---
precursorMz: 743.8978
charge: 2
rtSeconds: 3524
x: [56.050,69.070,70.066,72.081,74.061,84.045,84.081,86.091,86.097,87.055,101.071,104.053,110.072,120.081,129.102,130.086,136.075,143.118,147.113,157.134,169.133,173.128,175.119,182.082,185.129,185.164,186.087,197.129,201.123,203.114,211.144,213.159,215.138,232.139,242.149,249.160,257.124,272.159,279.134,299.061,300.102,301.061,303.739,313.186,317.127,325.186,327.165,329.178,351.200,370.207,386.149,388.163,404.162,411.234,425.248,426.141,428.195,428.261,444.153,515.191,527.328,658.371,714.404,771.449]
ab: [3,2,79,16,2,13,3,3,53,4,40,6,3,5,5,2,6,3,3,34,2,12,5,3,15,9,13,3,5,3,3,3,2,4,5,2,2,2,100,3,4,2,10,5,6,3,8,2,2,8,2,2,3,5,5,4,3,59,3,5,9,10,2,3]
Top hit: AIQGMSGALMVPVGR
Reliability: 99%
Molecular formula: C63H111N19O18S2
Monoisotopic mass: 1485.7796 Da
Precursor error: +1.0 ppm
Matched intensity: 62%
Bonds covered: 9 of 14
Protein match: MFS family (AraJ) (FTRO_0070360, A0A3F3H0V0)
Location: 110-124
Precursor neutral mass: 1485.781 Da
Residues whose order the peaks leave open: A1-I2, M5-A8, P12-V13
Peak labels:
175.119,y1
232.139,y2
428.261,y4
527.328,y5
658.371,y6
771.449,y7
185.129,b2
313.186,b3
370.207,b4
411.234,y4-NH3
157.134,a2
169.133,VP-CO internal
186.087,QG internal
197.129,VP internal
242.149,IQ internal
317.127,QGM internal
404.162,QGMS internal
70.066,imm. P
72.081,imm. V
84.045,imm. Q-NH3
86.097,imm. L/I
101.071,imm. Q
104.053,imm. M

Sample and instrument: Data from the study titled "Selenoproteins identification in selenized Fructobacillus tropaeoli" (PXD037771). Source species: Fructobacillus tropaeoli. The sample: strain: CRL 2034; material: cell-free extract; medium: MRSf; time: 24 h growth; extract: size-exclusion chromatography selenium peak fraction, trypsin digest. The digest was prepared with trypsin. MS2 spectra: HCD, acquired on Q Exactive HF.